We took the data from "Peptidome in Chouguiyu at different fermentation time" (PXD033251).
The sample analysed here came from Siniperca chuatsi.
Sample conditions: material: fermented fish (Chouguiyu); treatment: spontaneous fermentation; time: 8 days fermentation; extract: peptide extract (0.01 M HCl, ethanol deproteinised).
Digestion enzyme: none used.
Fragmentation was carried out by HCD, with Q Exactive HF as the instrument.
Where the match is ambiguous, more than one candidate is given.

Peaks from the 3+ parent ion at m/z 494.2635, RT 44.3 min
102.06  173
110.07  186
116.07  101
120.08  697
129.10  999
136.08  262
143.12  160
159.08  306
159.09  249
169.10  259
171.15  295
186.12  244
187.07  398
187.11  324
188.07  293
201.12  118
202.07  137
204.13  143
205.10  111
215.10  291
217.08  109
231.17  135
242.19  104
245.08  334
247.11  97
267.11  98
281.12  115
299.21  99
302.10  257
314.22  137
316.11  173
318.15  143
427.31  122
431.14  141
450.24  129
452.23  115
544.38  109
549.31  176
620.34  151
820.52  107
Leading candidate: VDADEMYLKGKLV (fairly confident)
Modifications: none
Formula: C66H109N15O21S
Mass error: +2.9 ppm
Share of listed intensity explained: 16%
Cleavages seen: 4 of 12
Interpreted peaks:
- 231.17: y2
- 544.38: y5
- 820.52: y7
- 215.10: b2
- 187.11: a2
- 102.06: imm(E)
- 136.08: imm(Y)